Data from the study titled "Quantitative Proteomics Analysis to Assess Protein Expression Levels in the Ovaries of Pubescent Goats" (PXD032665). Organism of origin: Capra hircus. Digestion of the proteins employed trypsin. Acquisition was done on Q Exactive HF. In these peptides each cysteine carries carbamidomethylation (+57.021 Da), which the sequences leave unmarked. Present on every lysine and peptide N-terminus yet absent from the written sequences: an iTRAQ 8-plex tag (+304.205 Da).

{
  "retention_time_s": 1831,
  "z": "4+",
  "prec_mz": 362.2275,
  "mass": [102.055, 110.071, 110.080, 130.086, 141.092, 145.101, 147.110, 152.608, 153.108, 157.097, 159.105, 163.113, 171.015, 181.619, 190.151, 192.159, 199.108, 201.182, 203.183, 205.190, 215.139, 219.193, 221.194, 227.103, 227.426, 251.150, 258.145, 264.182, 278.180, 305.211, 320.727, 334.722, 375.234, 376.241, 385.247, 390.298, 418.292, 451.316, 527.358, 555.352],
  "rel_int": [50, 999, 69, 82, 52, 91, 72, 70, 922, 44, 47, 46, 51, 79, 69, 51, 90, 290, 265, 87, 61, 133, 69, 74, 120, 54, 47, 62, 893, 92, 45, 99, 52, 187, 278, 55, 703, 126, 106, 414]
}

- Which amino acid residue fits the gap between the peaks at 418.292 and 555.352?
  Spacing 137.060 -> histidine (H), residue mass 137.059.

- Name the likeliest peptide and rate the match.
  LHITPEK
Certainty: 0.95

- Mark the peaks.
  451.316: y1
418.292: b1
555.352: b2
278.180: b2++
334.722: b3++
385.247: b4++
376.241: b4-H2O++
390.298: a1
527.358: a2
199.108: internal TP
215.139: internal IT
227.103: internal PE
251.150: internal HI
102.055: imm(E)
110.071: imm(H)
305.211: intact tag

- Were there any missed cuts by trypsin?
  It has none.

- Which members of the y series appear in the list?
  y1.